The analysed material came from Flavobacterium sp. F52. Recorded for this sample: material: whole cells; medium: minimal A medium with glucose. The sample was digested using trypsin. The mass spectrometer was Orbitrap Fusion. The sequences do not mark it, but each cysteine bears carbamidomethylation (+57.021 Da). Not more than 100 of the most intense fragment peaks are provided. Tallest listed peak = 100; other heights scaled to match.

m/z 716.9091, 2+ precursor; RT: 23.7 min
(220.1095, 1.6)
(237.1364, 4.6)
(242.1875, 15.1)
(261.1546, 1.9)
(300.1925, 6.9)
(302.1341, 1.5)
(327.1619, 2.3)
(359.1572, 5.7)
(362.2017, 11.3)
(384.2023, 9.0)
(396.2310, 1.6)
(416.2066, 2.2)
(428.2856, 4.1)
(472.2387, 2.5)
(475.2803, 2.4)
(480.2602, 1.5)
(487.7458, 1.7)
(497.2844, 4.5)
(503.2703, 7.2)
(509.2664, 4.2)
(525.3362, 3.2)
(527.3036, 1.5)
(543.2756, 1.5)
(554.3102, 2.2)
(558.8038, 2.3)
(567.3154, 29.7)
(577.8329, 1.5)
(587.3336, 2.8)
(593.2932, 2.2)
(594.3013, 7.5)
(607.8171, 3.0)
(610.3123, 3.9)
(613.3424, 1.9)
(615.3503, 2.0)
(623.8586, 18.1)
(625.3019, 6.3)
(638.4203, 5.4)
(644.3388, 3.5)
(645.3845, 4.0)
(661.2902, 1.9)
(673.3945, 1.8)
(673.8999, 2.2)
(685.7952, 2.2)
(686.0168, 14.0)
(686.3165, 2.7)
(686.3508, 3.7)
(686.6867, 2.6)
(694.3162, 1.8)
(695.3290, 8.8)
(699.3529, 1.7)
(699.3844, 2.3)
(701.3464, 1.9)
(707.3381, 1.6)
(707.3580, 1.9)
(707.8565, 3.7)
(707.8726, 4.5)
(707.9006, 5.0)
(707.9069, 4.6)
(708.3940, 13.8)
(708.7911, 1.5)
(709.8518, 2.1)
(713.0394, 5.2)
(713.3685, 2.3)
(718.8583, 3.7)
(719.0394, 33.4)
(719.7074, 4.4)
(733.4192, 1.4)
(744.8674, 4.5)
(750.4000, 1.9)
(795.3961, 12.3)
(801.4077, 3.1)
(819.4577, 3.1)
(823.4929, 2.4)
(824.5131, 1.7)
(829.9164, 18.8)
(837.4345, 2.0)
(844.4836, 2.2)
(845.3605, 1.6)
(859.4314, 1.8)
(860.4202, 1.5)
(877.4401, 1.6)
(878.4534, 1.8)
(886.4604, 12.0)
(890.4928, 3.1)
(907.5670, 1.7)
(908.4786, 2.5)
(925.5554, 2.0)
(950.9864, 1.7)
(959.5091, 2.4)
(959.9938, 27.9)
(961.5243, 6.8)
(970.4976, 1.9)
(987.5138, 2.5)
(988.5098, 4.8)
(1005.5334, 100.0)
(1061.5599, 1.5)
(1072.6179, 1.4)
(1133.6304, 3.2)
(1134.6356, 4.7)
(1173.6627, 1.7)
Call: SVLKPIGQTFTNK (99%)
Modified residues: none; Calculated mass: 1431.8086 Da; Share of listed intensity explained: 48%; Backbone bonds with an ion: 10 of 12; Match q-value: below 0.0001; Protein: Enoyl-[acyl-carrier-protein] reductase [NADH] (fabV, A0AAC9D6F0); Location: 154-166; Observed mass: 1431.804 Da; Order not shown by the fragments: G7-Q8, N12-K13
Assigned peaks: {"y2": 261.1546, "y3": 362.2017, "y4": 509.2664, "y5": 610.3123, "y7": 795.3961, "y8": 908.4786, "y9": 1005.5334, "y9++": 503.2703, "y10": 1133.6304, "y10++": 567.3154, "y11++": 623.8586, "y12++": 673.3945, "b3": 300.1925, "b4": 428.2856, "b5": 525.3362, "b6": 638.4203, "b8": 823.4929, "y5-NH3": 593.2932, "y9-H2O": 987.5138, "y9-NH3": 988.5098, "y10-NH3++": 558.8038, "y11-NH3++": 615.3503, "b10-H2O++": 527.3036, "b11-H2O++": 577.8329, "prec-H2O++": 707.9069, "prec-NH3++": 708.3940, "internal LK": 242.1875, "internal PIGQTF": 644.3388, "y12++ 13C": 673.8999}